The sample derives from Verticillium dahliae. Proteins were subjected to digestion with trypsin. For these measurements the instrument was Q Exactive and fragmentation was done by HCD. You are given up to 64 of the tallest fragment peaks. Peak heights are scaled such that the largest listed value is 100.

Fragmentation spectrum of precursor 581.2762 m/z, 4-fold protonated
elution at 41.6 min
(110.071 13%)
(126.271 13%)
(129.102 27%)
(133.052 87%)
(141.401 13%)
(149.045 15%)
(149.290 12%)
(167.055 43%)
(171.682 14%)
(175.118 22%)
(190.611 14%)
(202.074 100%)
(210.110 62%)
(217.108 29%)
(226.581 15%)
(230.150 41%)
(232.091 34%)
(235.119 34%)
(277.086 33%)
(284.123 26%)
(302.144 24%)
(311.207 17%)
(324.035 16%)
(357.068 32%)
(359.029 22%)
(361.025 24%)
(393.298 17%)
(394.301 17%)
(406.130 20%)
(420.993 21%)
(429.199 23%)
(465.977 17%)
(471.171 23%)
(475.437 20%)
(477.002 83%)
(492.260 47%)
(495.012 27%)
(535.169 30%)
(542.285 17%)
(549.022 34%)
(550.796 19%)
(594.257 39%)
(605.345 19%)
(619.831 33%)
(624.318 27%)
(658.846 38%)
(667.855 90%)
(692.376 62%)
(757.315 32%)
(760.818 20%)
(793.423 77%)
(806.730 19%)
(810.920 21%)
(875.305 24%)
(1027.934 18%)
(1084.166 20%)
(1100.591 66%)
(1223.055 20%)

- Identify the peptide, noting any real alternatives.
  M[+15.9949]EEEPADGIPHGHITSLSVMR
Match confidence: 99%

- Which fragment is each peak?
  110.071	imm(H)
175.118	y1
277.086	b2
284.123	internal PAD
406.130	b3
429.199	internal PHGH
471.171	b4-CH4SO
492.260	y4
535.169	b4
542.285	y10-NH3(2+)
550.796	y10(2+)
605.345	y5
658.846	y12-H2O(2+)
667.855	y12(2+)
692.376	y6
793.423	y7
875.305	b8
1100.591	y10

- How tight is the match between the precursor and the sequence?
  Compared with the calculated m/z (581.2768), the error amounts to -1.0 ppm.

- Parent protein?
  N-acetyltransferase domain-containing protein (BJF96_g2647, A0A2J8CBJ6), residues 69 to 89.

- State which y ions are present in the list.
  y1, y4, y5, y6, y7, y10 and y12.